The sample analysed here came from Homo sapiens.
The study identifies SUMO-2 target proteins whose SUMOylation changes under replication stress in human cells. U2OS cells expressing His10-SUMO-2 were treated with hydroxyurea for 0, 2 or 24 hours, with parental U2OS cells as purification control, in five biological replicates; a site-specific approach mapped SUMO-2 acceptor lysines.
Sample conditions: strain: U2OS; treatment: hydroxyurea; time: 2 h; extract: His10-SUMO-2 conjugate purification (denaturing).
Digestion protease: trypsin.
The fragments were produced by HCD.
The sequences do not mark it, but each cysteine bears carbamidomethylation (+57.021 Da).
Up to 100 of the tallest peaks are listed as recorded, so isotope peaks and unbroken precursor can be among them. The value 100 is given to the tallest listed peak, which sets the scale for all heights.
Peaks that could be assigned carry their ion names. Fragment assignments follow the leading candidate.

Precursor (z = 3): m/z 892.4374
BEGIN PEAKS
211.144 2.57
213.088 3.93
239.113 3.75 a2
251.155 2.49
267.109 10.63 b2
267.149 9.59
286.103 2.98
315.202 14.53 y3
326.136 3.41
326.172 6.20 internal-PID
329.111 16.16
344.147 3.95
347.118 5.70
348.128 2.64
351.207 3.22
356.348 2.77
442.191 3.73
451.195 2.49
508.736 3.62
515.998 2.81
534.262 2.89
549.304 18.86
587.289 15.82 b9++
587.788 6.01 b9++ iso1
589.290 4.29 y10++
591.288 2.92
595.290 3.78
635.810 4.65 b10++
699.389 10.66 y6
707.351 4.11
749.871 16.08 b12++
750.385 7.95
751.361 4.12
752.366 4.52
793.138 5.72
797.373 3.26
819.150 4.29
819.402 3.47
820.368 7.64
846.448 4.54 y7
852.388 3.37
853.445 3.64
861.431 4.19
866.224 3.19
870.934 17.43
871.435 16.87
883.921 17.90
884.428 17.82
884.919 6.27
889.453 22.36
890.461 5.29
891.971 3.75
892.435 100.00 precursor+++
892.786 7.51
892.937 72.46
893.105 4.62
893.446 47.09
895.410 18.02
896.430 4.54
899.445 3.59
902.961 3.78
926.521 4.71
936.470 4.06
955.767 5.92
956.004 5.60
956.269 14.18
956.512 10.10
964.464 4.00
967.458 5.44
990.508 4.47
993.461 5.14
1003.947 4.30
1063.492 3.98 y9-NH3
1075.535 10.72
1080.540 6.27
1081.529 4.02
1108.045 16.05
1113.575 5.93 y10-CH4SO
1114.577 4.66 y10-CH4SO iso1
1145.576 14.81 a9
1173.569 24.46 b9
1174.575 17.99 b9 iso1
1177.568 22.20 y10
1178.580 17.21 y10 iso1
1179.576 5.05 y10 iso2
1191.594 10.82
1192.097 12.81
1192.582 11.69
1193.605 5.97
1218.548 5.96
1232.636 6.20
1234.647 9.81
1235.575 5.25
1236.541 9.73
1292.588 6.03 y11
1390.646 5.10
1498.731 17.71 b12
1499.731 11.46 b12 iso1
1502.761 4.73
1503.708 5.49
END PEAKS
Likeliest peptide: HEYFRETPLPIDPSM(+15.99)FPTWPAK
Match confidence: fairly high
Mods: oxidation on M15; Molecular formula: C126H179N29O34S; Theoretical neutral mass: 2674.2890 Da; Precursor mass error: +0.5 ppm; Explained intensity: 36%; Cleavages seen: 8 of 21; Order not shown by the fragments: H1-E2, Y3-L9, P13-M15, P17-W19, P20-K22